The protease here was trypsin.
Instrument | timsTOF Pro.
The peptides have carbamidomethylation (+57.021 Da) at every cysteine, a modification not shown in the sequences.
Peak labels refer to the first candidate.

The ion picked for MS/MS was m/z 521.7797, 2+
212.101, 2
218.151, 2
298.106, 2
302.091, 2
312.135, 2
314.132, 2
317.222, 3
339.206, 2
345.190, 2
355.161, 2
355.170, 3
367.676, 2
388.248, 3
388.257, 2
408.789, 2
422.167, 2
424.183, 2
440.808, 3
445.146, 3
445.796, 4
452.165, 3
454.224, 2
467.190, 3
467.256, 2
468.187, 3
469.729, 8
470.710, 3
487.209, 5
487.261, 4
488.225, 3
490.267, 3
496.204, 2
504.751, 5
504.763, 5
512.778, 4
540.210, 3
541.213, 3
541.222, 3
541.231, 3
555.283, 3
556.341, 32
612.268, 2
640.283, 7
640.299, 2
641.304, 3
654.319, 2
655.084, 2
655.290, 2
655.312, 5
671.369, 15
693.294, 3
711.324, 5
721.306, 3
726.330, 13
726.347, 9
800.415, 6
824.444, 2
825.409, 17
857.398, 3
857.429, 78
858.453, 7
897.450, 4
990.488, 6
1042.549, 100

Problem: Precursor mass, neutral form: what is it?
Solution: 1041.545 Da = 2 × (m/z − 1.00728).

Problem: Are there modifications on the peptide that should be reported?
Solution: No modification to report.

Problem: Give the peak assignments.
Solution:
- 218.151: y2
- 317.222: y3
- 388.257: y4
- 556.341: y6
- 671.369: y7
- 800.415: y8
- 857.429: y9
- 487.209: b5
- 655.312: b7
- 726.347: b8
- 825.409: b9
- 355.161: b4-NH3
- 512.778: parent-H2O^2
- 1042.549: parent

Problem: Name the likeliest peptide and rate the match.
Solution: GKGEDPAAVAK, probability 0.99

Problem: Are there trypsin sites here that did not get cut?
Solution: 1, located after K2.

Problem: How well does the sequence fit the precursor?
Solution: The expected m/z is 521.7800, making the error -0.6 ppm.

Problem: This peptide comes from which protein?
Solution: Parvulin-like PPIase (CC_1894, Q9A732), residues 298 to 308.

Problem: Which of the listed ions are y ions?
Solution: y2, y3, y4, y6, y7, y8 and y9.